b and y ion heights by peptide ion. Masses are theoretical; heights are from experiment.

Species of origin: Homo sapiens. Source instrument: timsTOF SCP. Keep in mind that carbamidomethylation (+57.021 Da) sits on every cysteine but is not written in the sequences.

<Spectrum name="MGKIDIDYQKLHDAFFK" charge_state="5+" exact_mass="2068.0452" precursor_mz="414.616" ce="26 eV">
<mass>294.18 317.16 382.69 439.23 441.25 512.29 545.28 627.31 706.35 764.37 1005.55</mass>
<RelativeIntensity>100.00 55.13 96.24 46.73 66.36 67.29 10.28 42.07 59.81 33.64 21.50</RelativeIntensity>
<label>"y(2)" "b(3)" "y(6)^2" "y(7)^2" "y(3)" "y(4)" "b(5)" "y(5)" "y(11)^2" "y(6)" "y(8)"</label>
</Spectrum>

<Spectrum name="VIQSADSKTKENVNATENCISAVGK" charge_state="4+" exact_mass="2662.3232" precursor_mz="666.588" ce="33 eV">
<mass>204.13 374.24 424.72 428.25 461.27 574.36 575.28 734.39 793.41 848.43 908.46 977.47 1230.61</mass>
<RelativeIntensity>22.85 47.61 43.33 31.91 100.00 29.52 25.24 23.80 16.66 9.05 28.56 11.90 22.38</RelativeIntensity>
<label>"y(2)" "y(4)" "y(8)^2" "b(4)" "y(5)" "y(6)" "y(11)^2" "y(7)" "b(15)^2" "y(8)" "b(17)^2" "y(9)" "b(23)^2"</label>
</Spectrum>

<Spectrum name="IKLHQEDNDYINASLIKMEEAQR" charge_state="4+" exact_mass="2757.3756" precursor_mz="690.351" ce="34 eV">
<mass>242.19 303.18 310.70 355.27 374.21 375.22 382.17 432.73 446.22 489.75 492.33 502.76 503.26 547.27 559.31 602.82 620.39 628.80 632.30 638.34 685.34 695.36 742.36 749.43 751.90 763.34 777.88 821.40 833.44 864.46 890.95 891.44 934.48 947.97 998.53 1004.52 1093.53 1117.60</mass>
<RelativeIntensity>11.35 18.10 16.56 18.71 21.47 23.62 7.36 8.59 35.57 17.18 16.26 9.20 41.11 100.00 19.02 6.44 17.18 47.53 30.37 28.83 17.79 55.52 19.32 7.67 24.54 46.02 16.26 11.66 15.33 37.43 15.95 36.21 23.01 19.93 19.93 13.20 3.38 2.76</RelativeIntensity>
<label>"b(2)" "y(2)" "b(5)^2" "b(3)" "y(3)" "b(6)^2" "y(6)^2" "b(7)^2" "y(7)^2" "b(8)^2" "b(4)" "y(8)^2" "y(4)" "b(9)^2" "y(9)^2" "y(10)^2" "b(5)" "b(10)^2" "y(5)" "y(11)^2" "b(11)^2" "y(12)^2" "b(12)^2" "b(6)" "y(13)^2" "y(6)" "b(13)^2" "b(14)^2" "y(14)^2" "b(7)" "y(15)^2" "y(7)" "b(16)^2" "y(16)^2" "b(17)^2" "y(8)" "b(9)" "y(9)"</label>
</Spectrum>

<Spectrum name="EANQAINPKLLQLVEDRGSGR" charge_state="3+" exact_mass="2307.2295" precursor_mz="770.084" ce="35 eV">
<mass>266.65 315.13 324.16 376.19 388.69 438.22 443.19 483.75 494.76 514.23 532.30 615.33 627.31 647.32 671.88 717.41 735.92 741.35 784.45 841.47 875.43 898.01 933.53 997.56 1116.58 1320.73</mass>
<RelativeIntensity>62.50 72.31 48.22 37.50 77.69 41.97 86.62 44.65 64.31 53.56 42.85 50.88 34.81 76.81 76.81 8.04 61.62 33.94 100.00 53.56 36.60 68.75 68.75 61.62 56.25 49.10</RelativeIntensity>
<label>"y(5)^2" "b(3)" "y(6)^2" "y(4)" "y(7)^2" "y(8)^2" "b(4)" "b(9)^2" "y(9)^2" "b(5)" "y(5)" "y(11)^2" "b(6)" "y(6)" "y(12)^2" "b(13)^2" "y(13)^2" "b(7)" "y(14)^2" "y(15)^2" "y(8)" "y(16)^2" "y(17)^2" "y(18)^2" "y(10)" "b(12)"</label>
</Spectrum>

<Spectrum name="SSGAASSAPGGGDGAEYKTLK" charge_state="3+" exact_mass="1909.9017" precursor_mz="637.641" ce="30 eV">
<mass>232.09 303.13 361.24 374.17 455.26 461.20 489.34 548.23 569.79 598.30 619.27 646.83 652.40 682.35 725.86 769.38 773.34 781.45 804.90 840.42 868.93 909.50 1081.55 1195.60 1292.65</mass>
<RelativeIntensity>23.41 89.26 34.18 48.10 54.44 43.68 54.44 25.32 86.72 50.00 48.73 100.00 31.64 52.54 31.01 88.62 25.95 17.72 45.58 31.01 46.19 25.95 16.46 21.52 14.56</RelativeIntensity>
<label>"b(3)" "b(4)" "y(3)" "b(5)" "y(8)^2" "b(6)" "y(4)" "b(7)" "y(11)^2" "y(12)^2" "b(8)" "y(13)^2" "y(5)" "y(14)^2" "y(15)^2" "y(16)^2" "b(10)" "y(6)" "y(17)^2" "y(18)^2" "y(19)^2" "y(8)" "y(10)" "y(12)" "y(13)"</label>
</Spectrum>

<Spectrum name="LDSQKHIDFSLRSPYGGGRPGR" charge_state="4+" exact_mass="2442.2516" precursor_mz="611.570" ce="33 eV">
<mass>316.15 329.19 355.19 410.21 458.74 502.26 542.77 572.30 580.31 586.29 680.37 709.36 753.90 811.41 819.42 867.96 916.47 937.47 1003.51</mass>
<RelativeIntensity>12.77 61.72 62.74 68.07 87.26 31.91 88.28 45.75 100.00 46.80 76.61 56.40 55.32 54.25 29.79 88.28 50.00 60.64 29.79</RelativeIntensity>
<label>"b(3)" "y(3)" "b(6)^2" "y(8)^2" "y(9)^2" "y(10)^2" "b(9)^2" "b(5)" "y(11)^2" "b(10)^2" "y(13)^2" "b(6)" "y(14)^2" "y(15)^2" "y(8)" "y(16)^2" "y(9)" "b(8)" "y(10)"</label>
</Spectrum>

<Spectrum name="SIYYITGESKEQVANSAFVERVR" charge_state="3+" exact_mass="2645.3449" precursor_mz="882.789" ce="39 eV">
<mass>201.12 364.19 403.24 482.27 527.25 559.33 574.81 624.35 636.31 640.33 658.40 688.38 741.38 749.87 752.90 805.47 816.94 860.46 927.45 953.49 1004.02 1044.52 1060.56 1077.58 1142.09 1142.57 1148.62</mass>
<RelativeIntensity>41.55 96.48 39.43 14.78 90.14 38.04 60.55 45.07 27.47 52.10 34.50 54.25 100.00 39.43 57.03 35.91 50.00 30.27 6.34 63.38 39.43 54.25 54.93 21.13 6.34 21.83 25.34</RelativeIntensity>
<label>"b(2)" "b(3)" "y(6)^2" "y(8)^2" "b(4)" "y(4)" "y(10)^2" "y(11)^2" "b(11)^2" "b(5)" "y(5)" "y(12)^2" "b(6)" "b(13)^2" "y(13)^2" "y(6)" "y(14)^2" "y(15)^2" "b(8)" "y(17)^2" "y(18)^2" "b(19)^2" "y(19)^2" "y(9)" "y(20)^2" "b(10)" "y(10)"</label>
</Spectrum>

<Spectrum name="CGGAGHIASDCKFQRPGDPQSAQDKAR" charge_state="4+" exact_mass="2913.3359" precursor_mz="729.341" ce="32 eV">
<mass>346.12 374.25 489.28 500.76 540.20 617.34 653.28 688.37 713.36 775.41 777.39 811.35 994.99 1000.52</mass>
<RelativeIntensity>68.75 66.26 100.00 91.26 33.74 79.98 56.25 43.75 98.73 11.25 82.52 57.52 15.00 11.25</RelativeIntensity>
<label>"b(4)" "y(3)" "y(4)" "y(9)^2" "b(6)" "y(5)" "b(7)" "y(6)" "y(13)^2" "y(7)" "y(14)^2" "b(9)" "y(17)^2" "y(9)"</label>
</Spectrum>